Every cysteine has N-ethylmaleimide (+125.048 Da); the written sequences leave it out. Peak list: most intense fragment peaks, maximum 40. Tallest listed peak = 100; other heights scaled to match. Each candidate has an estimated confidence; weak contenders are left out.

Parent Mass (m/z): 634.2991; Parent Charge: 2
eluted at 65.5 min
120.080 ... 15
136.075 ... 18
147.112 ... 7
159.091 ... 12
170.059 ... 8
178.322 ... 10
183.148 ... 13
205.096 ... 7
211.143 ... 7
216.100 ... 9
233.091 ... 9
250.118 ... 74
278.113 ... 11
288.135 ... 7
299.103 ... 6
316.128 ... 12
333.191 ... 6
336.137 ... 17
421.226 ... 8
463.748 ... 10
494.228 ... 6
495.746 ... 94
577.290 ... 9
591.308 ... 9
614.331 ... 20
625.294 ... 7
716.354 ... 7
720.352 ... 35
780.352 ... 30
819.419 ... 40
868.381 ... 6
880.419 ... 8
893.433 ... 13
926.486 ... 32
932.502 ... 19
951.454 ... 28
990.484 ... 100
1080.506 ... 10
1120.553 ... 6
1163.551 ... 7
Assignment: NYPIGM[Oxidation]WGWK
Estimated confidence: more likely than not
Next best: NYPIGMW[Oxidation]GWK (less likely)
The doubt is over which residue is modified.
Precursor neutral mass: 1266.584 Da
Marked peaks, assuming the first:
- 136.075: immonium Y
- 147.112: y1
- 159.091: immonium W
- 183.148: int(PI-CO)
- 211.143: int(PI)
- 250.118: a2
- 278.113: b2
- 333.191: y2
- 463.748: y8-CH4SO²⁺
- 495.746: y8²⁺
- 625.294: p-H2O²⁺
- 716.354: y6-CH4SO
- 780.352: y6
- 893.433: y7
- 926.486: y8-CH4SO
- 990.484: y8

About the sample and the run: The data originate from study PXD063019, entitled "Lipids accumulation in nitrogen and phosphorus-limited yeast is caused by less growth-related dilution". Species in the dataset: Yarrowia lipolytica and Rhodotorula toruloides. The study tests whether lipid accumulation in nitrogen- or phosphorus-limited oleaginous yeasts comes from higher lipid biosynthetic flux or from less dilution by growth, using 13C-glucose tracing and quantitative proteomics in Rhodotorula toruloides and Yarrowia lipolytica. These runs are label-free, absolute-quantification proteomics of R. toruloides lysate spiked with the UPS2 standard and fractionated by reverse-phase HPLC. Sample conditions: strain: IFO0880; material: cells; method: label-free data-dependent acquisition, Orbitrap Fusion Lumos. The proteins were cleaved with trypsin. The fragmentation method was HCD.